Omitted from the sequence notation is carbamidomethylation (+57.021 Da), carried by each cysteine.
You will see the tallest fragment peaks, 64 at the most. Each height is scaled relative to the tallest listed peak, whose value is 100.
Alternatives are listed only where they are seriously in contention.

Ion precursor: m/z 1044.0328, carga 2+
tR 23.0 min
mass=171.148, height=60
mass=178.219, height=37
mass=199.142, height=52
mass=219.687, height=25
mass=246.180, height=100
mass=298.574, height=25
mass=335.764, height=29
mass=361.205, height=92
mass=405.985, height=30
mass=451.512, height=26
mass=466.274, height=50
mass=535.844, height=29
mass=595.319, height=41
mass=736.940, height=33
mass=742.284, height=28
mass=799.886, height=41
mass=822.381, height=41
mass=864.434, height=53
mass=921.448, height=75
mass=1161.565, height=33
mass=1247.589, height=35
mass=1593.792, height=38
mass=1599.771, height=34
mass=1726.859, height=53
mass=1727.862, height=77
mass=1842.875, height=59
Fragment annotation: 171.148 a2; 199.142 b2; 246.180 y2; 361.205 y3; 595.319 b6; 799.886 b14 2+; 921.448 b16 2+; 1161.565 y9; 1593.792 y13; 1726.859 b15; 1727.862 b15 isotope
Peptide candidates:
1) VVASHTAIFREEEEKN[Deamidated]VK - 90%
Modifications: deamidation on N16 | Formula: C91H147N25O31 | Theoretical neutral mass: 2086.0695 Da | Precursor mass error: -8.8 ppm | Matched intensity: 56% | Cleavages seen: 7 of 17 | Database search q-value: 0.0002 | Precursor neutral mass: 2086.051 Da

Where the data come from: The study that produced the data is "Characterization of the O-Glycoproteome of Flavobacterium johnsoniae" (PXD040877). The sample was sourced from Flavobacterium johnsoniae UW101. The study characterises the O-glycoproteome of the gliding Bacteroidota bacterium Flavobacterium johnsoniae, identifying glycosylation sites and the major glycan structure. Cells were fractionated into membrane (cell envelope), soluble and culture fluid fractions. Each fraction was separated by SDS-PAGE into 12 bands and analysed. Recorded for this sample: strain: UW101; material: soluble fraction; extract: SDS-PAGE gel bands, trypsin digest. Digestion was done with trypsin. MS instrument: Orbitrap Fusion Lumos.